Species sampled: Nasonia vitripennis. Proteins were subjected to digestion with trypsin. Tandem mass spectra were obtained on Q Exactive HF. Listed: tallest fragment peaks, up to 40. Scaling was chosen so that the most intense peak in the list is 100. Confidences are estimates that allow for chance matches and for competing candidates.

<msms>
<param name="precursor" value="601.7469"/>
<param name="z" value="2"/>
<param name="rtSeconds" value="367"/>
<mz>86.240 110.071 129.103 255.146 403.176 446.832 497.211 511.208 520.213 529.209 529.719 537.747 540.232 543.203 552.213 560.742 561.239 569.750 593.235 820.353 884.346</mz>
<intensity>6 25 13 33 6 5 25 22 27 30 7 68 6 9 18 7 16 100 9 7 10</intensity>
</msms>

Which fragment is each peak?
imm(H) = 110.071; y2 = 255.146; b3 = 403.176; b4 = 540.232; b8++ = 543.203; precursor-CH4SO++ = 569.750; precursor-NH3++ = 593.235; b7-CH4SO = 884.346

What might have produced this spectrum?
MRDHNM(+15.99)M(+15.99)HV
ID confidence: very likely, 95%